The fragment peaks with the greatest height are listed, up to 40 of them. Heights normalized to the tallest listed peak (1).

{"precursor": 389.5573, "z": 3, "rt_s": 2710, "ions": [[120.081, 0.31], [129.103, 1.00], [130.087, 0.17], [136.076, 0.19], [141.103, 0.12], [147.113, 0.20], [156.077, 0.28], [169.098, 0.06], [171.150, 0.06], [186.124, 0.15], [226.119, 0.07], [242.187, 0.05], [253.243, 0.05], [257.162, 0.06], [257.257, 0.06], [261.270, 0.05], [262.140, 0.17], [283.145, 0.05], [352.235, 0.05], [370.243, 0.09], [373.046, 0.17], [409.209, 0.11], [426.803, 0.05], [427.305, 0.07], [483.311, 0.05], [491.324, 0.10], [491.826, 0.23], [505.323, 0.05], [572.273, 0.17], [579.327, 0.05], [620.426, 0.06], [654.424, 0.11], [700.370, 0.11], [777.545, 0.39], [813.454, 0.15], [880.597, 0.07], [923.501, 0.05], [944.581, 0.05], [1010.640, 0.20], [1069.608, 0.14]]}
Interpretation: PAGKLKYFDK
Chance of being right: 0.99
Calculated monoisotopic mass: 1165.6495 Da | Precursor mass error: +0.5 ppm | Share of listed intensity explained: 57% | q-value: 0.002 | Protein: Peroxiredoxin-4 (PRDX4, Q13162) | Protein positions: 260-269 | Order not shown by the fragments: none
Fragment annotation: {"y1": 147.113, "y2": 262.140, "y3": 409.209, "y4": 572.273, "y5": 700.370, "y6": 813.454, "y9": 1069.608, "b2": 169.098, "b3": 226.119, "y1-H2O": 129.103, "y1-NH3": 130.087, "a2": 141.103, "int. AGK": 257.162, "int. AGKL": 370.243, "int. GKLK": 427.305, "Imm-F": 120.081, "Imm-Y": 136.076}

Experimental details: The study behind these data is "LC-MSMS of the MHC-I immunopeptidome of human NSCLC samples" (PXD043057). Species sampled: Homo sapiens. Frozen tumor tissue homogenized in CHAPS lysis buffer; MHC I complexes immunoprecipitated with W6/32 antibody beads, acid-eluted, peptides desalted on C18 stage tips; label-free nanoLC-MS/MS (C18, positive mode) on Q Exactive HF or Orbitrap Exploris 480. A protease was not used on the sample before the peptides were measured.